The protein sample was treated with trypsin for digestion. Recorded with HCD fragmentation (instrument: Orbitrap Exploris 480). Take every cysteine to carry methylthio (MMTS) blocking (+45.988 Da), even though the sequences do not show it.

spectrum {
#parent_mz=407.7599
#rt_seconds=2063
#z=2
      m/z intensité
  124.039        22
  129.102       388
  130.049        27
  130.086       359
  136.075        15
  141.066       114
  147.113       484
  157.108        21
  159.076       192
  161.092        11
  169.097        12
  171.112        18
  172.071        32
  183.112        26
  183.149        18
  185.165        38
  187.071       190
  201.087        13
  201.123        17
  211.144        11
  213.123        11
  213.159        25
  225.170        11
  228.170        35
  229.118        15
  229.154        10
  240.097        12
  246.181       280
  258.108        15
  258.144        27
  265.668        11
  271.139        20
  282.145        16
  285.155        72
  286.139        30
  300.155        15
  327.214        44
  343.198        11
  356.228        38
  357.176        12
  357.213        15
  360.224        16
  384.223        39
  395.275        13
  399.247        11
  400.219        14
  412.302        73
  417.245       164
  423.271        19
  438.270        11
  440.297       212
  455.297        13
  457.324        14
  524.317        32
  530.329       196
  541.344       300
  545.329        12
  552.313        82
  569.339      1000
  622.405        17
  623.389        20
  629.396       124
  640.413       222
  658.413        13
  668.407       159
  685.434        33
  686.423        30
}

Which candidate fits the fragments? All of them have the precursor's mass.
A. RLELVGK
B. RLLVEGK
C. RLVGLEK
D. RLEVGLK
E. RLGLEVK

E, namely RLGLEVK. Matching the b and y ions to the spectrum gives 4 for A, 4 for B, 4 for C, 4 for D and 8 for E.

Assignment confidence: very high
Ions assigned: 129.102 (y1-H2O) | 130.086 (y1-NH3) | 147.113 (y1) | 171.112 (LG internal) | 201.123 (EV-CO internal) | 228.170 (y2-H2O) | 229.118 (EV internal) | 229.154 (y2-NH3) | 246.181 (y2) | 282.145 (GLE-H2O internal) | 300.155 (GLE internal) | 327.214 (b3) | 357.213 (y3-H2O) | 399.247 (precursor-NH3(2+)) | 412.302 (a4) | 423.271 (b4-NH3) | 440.297 (b4) | 541.344 (a5) | 545.329 (y5) | 552.313 (b5-NH3) | 569.339 (b5) | 640.413 (a6) | 658.413 (y6) | 668.407 (b6)